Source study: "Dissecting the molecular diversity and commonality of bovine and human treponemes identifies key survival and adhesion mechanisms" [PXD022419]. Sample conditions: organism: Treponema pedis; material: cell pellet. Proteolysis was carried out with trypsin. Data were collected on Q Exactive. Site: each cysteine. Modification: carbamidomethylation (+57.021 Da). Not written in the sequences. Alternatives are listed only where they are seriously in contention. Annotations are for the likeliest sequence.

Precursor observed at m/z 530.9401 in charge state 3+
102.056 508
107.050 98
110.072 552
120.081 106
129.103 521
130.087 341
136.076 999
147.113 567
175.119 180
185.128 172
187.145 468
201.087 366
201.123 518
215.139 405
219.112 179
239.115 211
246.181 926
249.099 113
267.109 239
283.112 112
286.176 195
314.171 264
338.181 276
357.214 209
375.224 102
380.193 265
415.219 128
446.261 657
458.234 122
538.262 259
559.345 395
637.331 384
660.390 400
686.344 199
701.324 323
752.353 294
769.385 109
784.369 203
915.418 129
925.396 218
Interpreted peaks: {"102.056": "imm E", "110.072": "imm H", "129.103": "y1-H2O", "130.087": "y1-NH3", "136.076": "imm Y", "147.113": "y1", "185.128": "internal LA", "201.087": "internal AE", "215.139": "a2", "239.115": "internal HT", "246.181": "y2", "249.099": "internal EH-H2O", "267.109": "internal EH", "286.176": "internal TLA", "314.171": "internal LAE", "357.214": "y3-H2O", "375.224": "y3", "380.193": "b3", "415.219": "internal ETLA", "446.261": "y4", "538.262": "b5", "559.345": "y5", "660.390": "y6", "701.324": "b6", "784.369": "b7-H2O"}
Hits:
  IEHTGYTETLAEVK (0.99)
Modified residues: none
Calculated mass: 1589.7937 Da
Mass error: +3.0 ppm
Cleavages seen: 9 of 13
Residues whose order the peaks leave open: I1-H3, T4-G5, T7-E8